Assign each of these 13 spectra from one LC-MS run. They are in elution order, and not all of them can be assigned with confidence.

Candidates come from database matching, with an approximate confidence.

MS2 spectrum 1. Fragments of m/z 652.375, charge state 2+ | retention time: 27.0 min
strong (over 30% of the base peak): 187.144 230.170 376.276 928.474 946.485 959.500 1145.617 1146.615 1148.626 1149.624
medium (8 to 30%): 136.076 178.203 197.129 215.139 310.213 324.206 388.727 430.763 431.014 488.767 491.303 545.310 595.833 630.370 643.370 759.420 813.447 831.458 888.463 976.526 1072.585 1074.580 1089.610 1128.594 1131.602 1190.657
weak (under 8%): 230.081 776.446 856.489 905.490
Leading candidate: LTIAEERDK(+229.16) (0.99)
Modifications: a TMT 6/10/11-plex tag on K9
Peak assignments: 187.144 a2, 197.129 b2-H2O, 215.139 b2, 230.170 tag ion, 310.213 b3-H2O, 376.276 y1, 388.727 y4++, 488.767 y6++, 491.303 y2, 545.310 y7++, 595.833 y8++, 643.370 precursor-H2O++, 759.420 y4-NH3, 776.446 y4, 813.447 b7, 888.463 y5-NH3, 905.490 y5, 928.474 b8, 959.500 y6-NH3, 976.526 y6, 1072.585 y7-NH3, 1089.610 y7, 1190.657 y8

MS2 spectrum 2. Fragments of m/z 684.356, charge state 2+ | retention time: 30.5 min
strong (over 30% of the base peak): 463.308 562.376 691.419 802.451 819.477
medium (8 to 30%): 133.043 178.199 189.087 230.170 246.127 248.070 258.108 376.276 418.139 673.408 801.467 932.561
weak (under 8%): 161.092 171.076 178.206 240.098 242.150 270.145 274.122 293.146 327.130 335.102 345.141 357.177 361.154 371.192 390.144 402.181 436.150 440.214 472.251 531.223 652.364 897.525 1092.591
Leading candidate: TSSC(+57.02)LQEVSK(+229.16) (0.99)
Modifications: carbamidomethylation on C4 and a TMT 6/10/11-plex tag on K10 | Source protein: Deoxynucleoside triphosphate triphosphohydrolase SAMHD1 (Samhd1, Q60710)
Peak assignments: 133.043 Imm-C(cam), 161.092 a2, 171.076 b2-H2O, 189.087 b2, 230.170 tag ion, 242.150 internal-LQ, 246.127 internal-C(+57.02)L-CO, 248.070 internal-SC(+57.02), 258.108 b3-H2O, 274.122 internal-C(+57.02)L, 335.102 internal-SSC(+57.02), 357.177 internal-QEV, 361.154 internal-SC(+57.02)L, 371.192 internal-LQE, 376.276 y1, 402.181 internal-C(+57.02)LQ, 418.139 b4-H2O, 436.150 b4, 463.308 y2, 531.223 b5-H2O, 562.376 y3, 673.408 y4-H2O, 691.419 y4, 801.467 y5-H2O, 802.451 y5-NH3, 819.477 y5, 932.561 y6, 1092.591 y7

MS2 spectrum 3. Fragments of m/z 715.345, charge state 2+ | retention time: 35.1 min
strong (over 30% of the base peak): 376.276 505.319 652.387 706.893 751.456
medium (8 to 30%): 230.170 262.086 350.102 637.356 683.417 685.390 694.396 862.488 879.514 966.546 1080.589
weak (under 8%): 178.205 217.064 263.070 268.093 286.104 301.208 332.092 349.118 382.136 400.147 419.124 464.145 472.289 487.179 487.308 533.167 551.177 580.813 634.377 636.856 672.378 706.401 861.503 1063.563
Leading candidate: SDM(+15.99)NSQVFEK(+229.16) (0.99)
Modifications: oxidation on M3 and a TMT 6/10/11-plex tag on K10 | Source protein: Transport and Golgi organization protein 1 homolog (Mia3, Q8BI84)
Peak assignments: 230.170 tag ion, 262.086 internal-M(+15.99)N, 263.070 internal-DM(+15.99), 286.104 b3-CH4SO, 332.092 b3-H2O, 349.118 internal-M(+15.99)NS, 350.102 b3, 376.276 y1, 400.147 b4-CH4SO, 464.145 b4, 487.179 b5-CH4SO, 487.308 y2-H2O, 505.319 y2, 533.167 b5-H2O, 551.177 b5, 634.377 y3-H2O, 652.387 y3, 751.456 y4, 861.503 y5-H2O, 862.488 y5-NH3, 879.514 y5, 966.546 y6, 1063.563 y7-NH3, 1080.589 y7

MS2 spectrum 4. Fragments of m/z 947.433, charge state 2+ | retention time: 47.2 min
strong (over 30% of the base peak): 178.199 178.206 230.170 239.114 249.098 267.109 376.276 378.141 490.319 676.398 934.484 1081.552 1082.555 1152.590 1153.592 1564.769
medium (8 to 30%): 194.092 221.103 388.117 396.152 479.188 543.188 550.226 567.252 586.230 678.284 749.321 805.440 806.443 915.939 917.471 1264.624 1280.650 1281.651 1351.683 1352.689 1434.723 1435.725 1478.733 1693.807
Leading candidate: HEEM(+15.99)AQAFEEWNK(+229.16) (0.99)
Modifications: oxidation on M4 and a TMT 6/10/11-plex tag on K13 | Source protein: 6-phosphogluconate dehydrogenase, decarboxylating (Pgd, Q9DCD0)
Peak assignments: 230.170 tag ion, 239.114 a2, 249.098 b2-H2O, 267.109 b2, 376.276 y1, 378.141 b3-H2O, 396.152 b3, 479.188 b4-CH4SO, 490.319 y2, 543.188 b4, 550.226 b5-CH4SO, 676.398 y3, 678.284 b6-CH4SO, 749.321 b7-CH4SO, 805.440 y4, 806.443 y4 isotope, 934.484 y5, 1081.552 y6, 1082.555 y6 isotope, 1152.590 y7, 1280.650 y8, 1351.683 y9, 1434.723 y10-CH4SO

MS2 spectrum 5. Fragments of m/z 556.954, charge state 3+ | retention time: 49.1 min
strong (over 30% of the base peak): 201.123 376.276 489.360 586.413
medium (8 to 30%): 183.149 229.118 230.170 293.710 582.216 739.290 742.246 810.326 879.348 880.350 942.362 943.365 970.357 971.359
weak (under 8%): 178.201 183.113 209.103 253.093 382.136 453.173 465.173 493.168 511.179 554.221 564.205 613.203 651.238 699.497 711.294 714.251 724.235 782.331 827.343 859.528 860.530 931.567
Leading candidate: DLEEDHAC(+57.02)IPIK(+229.16) (0.99)
Modifications: carbamidomethylation on C8 and a TMT 6/10/11-plex tag on K12 | Source protein: Elongation factor 2 (Eef2, P58252)
Peak assignments: 201.123 a2, 209.103 internal-HA, 229.118 b2, 230.170 tag ion, 253.093 internal-DH, 293.710 y3++, 376.276 y1, 382.136 internal-EDH, 453.173 internal-EDHA, 489.360 y2, 511.179 internal-EEDH, 586.413 y3, 699.497 y4, 711.294 a6, 739.290 b6, 782.331 a7, 810.326 b7, 859.528 y5, 942.362 a8, 943.365 a8 isotope, 970.357 b8

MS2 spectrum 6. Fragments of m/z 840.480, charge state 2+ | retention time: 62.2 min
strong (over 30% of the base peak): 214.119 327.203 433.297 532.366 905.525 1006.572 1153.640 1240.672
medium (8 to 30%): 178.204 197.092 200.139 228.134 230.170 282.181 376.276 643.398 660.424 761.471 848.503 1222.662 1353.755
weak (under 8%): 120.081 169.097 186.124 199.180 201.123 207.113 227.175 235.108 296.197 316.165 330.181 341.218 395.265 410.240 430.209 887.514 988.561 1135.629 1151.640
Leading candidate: VNLLSFTGSTQVGK(+229.16) (0.99)
Modifications: a TMT 6/10/11-plex tag on K14 | Source protein: Alpha-aminoadipic semialdehyde dehydrogenase (Aldh7a1, Q9DBF1)
Peak assignments: 120.081 Imm-F, 186.124 a2, 197.092 b2-NH3, 199.180 internal-LL-CO, 200.139 internal-NL-CO, 201.123 internal-LS, 207.113 internal-SF-CO, 214.119 b2, 227.175 internal-LL, 228.134 internal-NL, 230.170 tag ion, 235.108 internal-SF, 327.203 b3, 341.218 internal-NLL, 376.276 y1, 433.297 y2, 532.366 y3, 643.398 y4-NH3, 660.424 y4, 761.471 y5, 848.503 y6, 887.514 y7-H2O, 905.525 y7, 988.561 y8-H2O, 1006.572 y8, 1135.629 y9-H2O, 1153.640 y9, 1222.662 y10-H2O, 1240.672 y10, 1353.755 y11

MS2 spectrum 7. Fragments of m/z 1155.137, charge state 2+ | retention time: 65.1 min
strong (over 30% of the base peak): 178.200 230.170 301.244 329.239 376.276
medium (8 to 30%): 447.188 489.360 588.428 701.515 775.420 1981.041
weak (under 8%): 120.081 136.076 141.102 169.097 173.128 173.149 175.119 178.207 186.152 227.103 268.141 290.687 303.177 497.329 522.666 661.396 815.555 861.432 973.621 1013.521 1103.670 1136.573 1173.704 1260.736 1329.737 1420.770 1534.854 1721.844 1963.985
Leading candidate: (+229.16)-VPAYDLC(+57.02)SAESANLVLK(+229.16) via the M+1 peak (0.99)
Modifications: a TMT 6/10/11-plex tag on the N-terminus, carbamidomethylation on C7 and a TMT 6/10/11-plex tag on K17 | Source protein: von Willebrand factor A domain-containing protein 5A (Vwa5a, Q99KC8)
Peak assignments: 136.076 Imm-Y, 141.102 internal-PA-CO, 169.097 internal-PA, 230.170 tag ion, 301.244 a1, 329.239 b1, 376.276 y1, 447.188 internal-PAYD, 489.360 y2, 497.329 b3, 588.428 y3, 701.515 y4, 775.420 b5, 815.555 y5, 973.621 y7, 1173.704 y9, 1260.736 y10, 1420.770 y11

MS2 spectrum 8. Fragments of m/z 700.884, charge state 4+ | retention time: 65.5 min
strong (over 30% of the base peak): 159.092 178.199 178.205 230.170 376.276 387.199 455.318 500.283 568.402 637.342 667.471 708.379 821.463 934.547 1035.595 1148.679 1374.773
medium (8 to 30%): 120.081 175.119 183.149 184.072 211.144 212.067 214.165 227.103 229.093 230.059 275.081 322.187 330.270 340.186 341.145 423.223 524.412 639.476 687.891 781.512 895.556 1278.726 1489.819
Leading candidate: K(+229.16)PLVNNWAC(+57.02)NPELTLIAHLPDR (0.99)
Modifications: a TMT 6/10/11-plex tag on K1 and carbamidomethylation on C9 | Source protein: Phosphoenolpyruvate carboxykinase, cytosolic [GTP] (Pck1, Q9Z2V4)
Peak assignments: 159.092 Imm-W, 175.119 y1, 183.149 internal-PL-CO, 211.144 internal-PL, 227.103 internal-PE, 229.093 internal-NN, 230.170 tag ion, 275.081 internal-C(+57.02)N, 322.187 internal-IAH, 330.270 a1, 340.186 internal-PEL, 341.145 internal-NPE, 387.199 y3, 455.318 b2, 500.283 y4, 568.402 b3, 637.342 y5, 639.476 a4, 667.471 b4, 687.891 y12++, 708.379 y6, 781.512 b5, 821.463 y7, 895.556 b6, 934.547 y8, 1035.595 y9, 1148.679 y10, 1374.773 y12

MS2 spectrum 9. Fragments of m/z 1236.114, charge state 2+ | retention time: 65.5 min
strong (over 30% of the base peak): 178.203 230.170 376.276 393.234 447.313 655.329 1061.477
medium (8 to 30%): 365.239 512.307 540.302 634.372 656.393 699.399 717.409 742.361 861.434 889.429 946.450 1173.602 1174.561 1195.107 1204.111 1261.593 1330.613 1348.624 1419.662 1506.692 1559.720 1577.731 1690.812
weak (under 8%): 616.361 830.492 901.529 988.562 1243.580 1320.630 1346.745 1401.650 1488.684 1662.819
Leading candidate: (+229.16)-YFDSFGDLSSASAIM(+31.99)GNAK(+229.16) (0.90)
Modifications: a TMT 6/10/11-plex tag on the N-terminus, dioxidation on M15 and a TMT 6/10/11-plex tag on K19
Peak assignments: 230.170 tag ion, 365.239 a1, 376.276 y1, 393.234 b1, 447.313 y2, 512.307 a2, 540.302 b2, 655.329 b3, 742.361 b4, 861.434 a5, 889.429 b5, 946.450 b6, 1061.477 b7, 1174.561 b8, 1243.580 b9-H2O, 1261.593 b9, 1320.630 a10, 1330.613 b10-H2O, 1348.624 b10, 1401.650 b11-H2O, 1419.662 b11, 1488.684 b12-H2O, 1506.692 b12, 1559.720 b13-H2O, 1577.731 b13, 1662.819 a14, 1690.812 b14

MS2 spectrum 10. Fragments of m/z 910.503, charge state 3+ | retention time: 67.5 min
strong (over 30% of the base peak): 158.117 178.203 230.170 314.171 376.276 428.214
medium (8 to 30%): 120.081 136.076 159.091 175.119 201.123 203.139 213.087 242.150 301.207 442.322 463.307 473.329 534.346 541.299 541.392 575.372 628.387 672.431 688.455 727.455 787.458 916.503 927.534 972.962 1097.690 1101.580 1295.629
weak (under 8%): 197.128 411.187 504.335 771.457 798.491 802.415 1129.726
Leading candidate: (+229.16)-VLVMDEGQVAESGSPAQLLAQK(+229.16) via the M+1 peak (0.99)
Modifications: a TMT 6/10/11-plex tag on the N-terminus and a TMT 6/10/11-plex tag on K22 | Source protein: ATP-binding cassette sub-family C member 6 (Abcc6, Q9R1S7)
Peak assignments: 230.170 tag ion, 376.276 y1, 428.214 internal-QVAE, 442.322 b2, 504.335 y2, 541.392 b3, 575.372 y3, 672.431 b4, 688.455 y4, 787.458 b5, 916.503 b6, 1097.690 y8, 1101.580 b8

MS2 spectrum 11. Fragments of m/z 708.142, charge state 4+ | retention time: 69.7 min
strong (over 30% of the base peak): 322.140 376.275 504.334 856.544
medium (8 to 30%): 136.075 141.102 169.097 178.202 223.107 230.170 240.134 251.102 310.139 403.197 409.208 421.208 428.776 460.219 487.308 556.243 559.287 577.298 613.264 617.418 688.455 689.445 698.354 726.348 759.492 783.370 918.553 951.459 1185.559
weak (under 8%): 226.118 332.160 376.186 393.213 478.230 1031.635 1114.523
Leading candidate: SYAVVGVPPDVM(+15.99)GIGPAYAIPAALQK(+229.16) (0.80)
Peak assignments: 136.075 Imm-Y, 141.102 internal-PA-CO, 169.097 internal-PA, 223.107 a2, 226.118 internal-GPA, 230.170 tag ion, 240.134 internal-PAA, 251.102 b2, 310.139 internal-PPD, 322.140 b3, 332.160 internal-PAY, 376.275 y1, 393.213 a4, 403.197 b4-H2O, 409.208 internal-VPPD, 421.208 b4, 428.776 y6++, 487.308 y2-NH3, 504.334 y2, 556.243 internal-PPDVM(+15.99), 559.287 b6-H2O, 577.298 b6, 613.264 internal-PPDVM(+15.99)G, 617.418 y3, 688.455 y4, 759.492 y5, 856.544 y6

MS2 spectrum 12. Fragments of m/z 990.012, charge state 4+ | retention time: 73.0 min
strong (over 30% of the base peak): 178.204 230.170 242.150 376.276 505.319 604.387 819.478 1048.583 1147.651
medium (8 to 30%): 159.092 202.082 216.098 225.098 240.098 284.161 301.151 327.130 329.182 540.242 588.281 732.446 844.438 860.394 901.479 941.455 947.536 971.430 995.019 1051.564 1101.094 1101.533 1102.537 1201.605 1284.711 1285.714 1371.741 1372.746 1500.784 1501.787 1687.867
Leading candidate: LQSQMSGQQLVEQSNVVLSTLWESHVTQSQVEK(+229.16) (0.99)
Modifications: a TMT 6/10/11-plex tag on K33 | Source protein: Bifunctional coenzyme A synthase (Coasy, Q9DBL7)
Peak assignments: 159.092 Imm-W, 202.082 internal-SN, 216.098 internal-QS, 225.098 internal-SH, 230.170 tag ion, 242.150 b2, 301.151 internal-SNV, 329.182 b3, 376.276 y1, 505.319 y2, 588.281 b5, 604.387 y3, 732.446 y4, 819.478 y5, 860.394 b8, 947.536 y6, 971.430 b9-NH3, 1048.583 y7, 1101.533 b10, 1102.537 b10 isotope, 1147.651 y8, 1284.711 y9, 1285.714 y9 isotope, 1371.741 y10, 1372.746 y10 isotope, 1500.784 y11, 1501.787 y11 isotope

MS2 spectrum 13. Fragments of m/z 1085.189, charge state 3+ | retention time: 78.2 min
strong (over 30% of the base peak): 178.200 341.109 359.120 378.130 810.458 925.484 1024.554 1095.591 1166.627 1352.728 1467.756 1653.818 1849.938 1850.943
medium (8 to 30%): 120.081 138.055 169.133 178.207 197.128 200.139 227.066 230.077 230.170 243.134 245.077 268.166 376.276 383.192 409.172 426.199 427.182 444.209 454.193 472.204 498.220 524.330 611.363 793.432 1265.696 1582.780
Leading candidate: EDNIELAFDDLEPVADDSVAAVDQASHLVR (0.99)
Modifications: none | Source protein: Unconventional myosin-XVIIIa (Myo18a, Q9JMH9)
Peak assignments: 120.081 Imm-F, 169.133 internal-PV-CO, 197.128 internal-PV, 227.066 b2-H2O, 230.077 internal-DN, 243.134 internal-IE, 245.077 b2, 268.166 internal-PVA, 341.109 b3-H2O, 359.120 b3, 378.130 internal-FDD, 383.192 internal-PVAD, 444.209 a4, 454.193 b4-H2O, 472.204 b4, 498.220 internal-PVADD, 524.330 y4, 611.363 y5, 793.432 y7-NH3, 810.458 y7, 925.484 y8, 1024.554 y9, 1095.591 y10, 1166.627 y11, 1265.696 y12, 1352.728 y13, 1467.756 y14, 1582.780 y15, 1653.818 y16, 1849.938 y18, 1850.943 y18 isotope

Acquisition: organism=Mus musculus. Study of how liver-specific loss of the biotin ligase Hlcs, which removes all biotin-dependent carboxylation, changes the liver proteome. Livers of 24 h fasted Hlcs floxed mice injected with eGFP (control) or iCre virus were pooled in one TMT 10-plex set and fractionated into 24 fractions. The proteins had been digested by trypsin. Fragmentation: HCD; instrument: Orbitrap Fusion Lumos.